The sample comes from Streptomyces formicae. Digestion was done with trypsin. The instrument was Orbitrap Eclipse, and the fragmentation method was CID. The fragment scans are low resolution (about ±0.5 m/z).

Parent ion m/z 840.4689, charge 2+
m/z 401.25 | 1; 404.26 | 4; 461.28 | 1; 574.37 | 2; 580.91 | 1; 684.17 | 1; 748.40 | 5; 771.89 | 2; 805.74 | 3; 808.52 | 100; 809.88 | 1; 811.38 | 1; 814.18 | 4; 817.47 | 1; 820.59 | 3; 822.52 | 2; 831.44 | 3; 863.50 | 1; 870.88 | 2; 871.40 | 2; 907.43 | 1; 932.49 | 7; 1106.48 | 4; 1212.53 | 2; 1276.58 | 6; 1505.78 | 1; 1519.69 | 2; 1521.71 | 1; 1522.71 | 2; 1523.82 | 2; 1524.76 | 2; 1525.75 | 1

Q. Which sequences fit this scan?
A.
* (tmtpro)-VGISGVDAM(ox)ELLR - firm, 99%

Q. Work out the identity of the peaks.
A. y3 at 401.25, b1 at 404.26, b2 at 461.28, b3 at 574.37, y6 at 748.40, b6 at 817.47, precursor-H2O++ at 831.44, b7 at 932.49, y10 at 1106.48, y12 at 1276.58, b12 at 1505.78

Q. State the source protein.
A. Inosine-5'-monophosphate dehydrogenase (guaB, A0A291QED6), residues 171 to 183.

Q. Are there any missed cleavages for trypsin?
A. No.

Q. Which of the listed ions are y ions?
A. y3, y6, y10 and y12.